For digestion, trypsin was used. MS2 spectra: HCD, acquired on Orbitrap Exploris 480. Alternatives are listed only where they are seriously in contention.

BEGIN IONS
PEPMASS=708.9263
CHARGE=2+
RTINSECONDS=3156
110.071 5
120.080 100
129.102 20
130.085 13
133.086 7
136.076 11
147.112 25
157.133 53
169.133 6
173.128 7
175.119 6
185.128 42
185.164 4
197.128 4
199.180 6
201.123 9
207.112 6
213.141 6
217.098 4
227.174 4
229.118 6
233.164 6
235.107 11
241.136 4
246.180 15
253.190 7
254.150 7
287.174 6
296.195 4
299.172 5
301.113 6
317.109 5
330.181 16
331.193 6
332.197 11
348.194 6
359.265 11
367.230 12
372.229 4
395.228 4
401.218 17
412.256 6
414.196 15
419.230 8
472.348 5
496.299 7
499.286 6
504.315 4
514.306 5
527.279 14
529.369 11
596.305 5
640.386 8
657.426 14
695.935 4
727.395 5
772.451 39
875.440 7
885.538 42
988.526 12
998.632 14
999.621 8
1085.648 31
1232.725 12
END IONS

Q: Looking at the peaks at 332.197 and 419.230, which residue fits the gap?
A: The gap equals 87.033 and corresponds to serine (S), which has a residue mass of 87.032.

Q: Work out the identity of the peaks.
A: 147.112: y1+ | 246.180: y2+ | 359.265: y3+ | 472.348: y4+ | 529.369: y5+ | 657.426: y6+ | 772.451: y7+ | 885.538: y8+ | 998.632: y9+ | 1085.648: y10+ | 1232.725: y11+ | 185.128: b2+ | 332.197: b3+ | 419.230: b4+ | 129.102: y1-H2O+ | 130.085: y1-NH3+ | 401.218: b4-H2O+ | 514.306: b5-H2O+ | 157.133: a2+ | 173.128: int SL-CO | 199.180: int LL-CO | 201.123: int SL | 207.112: int FS-CO | 217.098: int FS-H2O | 227.174: int LL | 229.118: int LD | 235.107: int FS | 299.172: int QGL | 301.113: int DQG | 330.181: int LFS-H2O | 348.194: int LFS | 412.256: int QGLI | 414.196: int LDQG | 120.080: Imm-F

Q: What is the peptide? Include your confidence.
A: ALFSLLDQGLIVK
Confidence: 0.99

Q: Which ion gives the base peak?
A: The identity of the m/z 120.080 peak is Imm-F: the immonium ion of phenylalanine.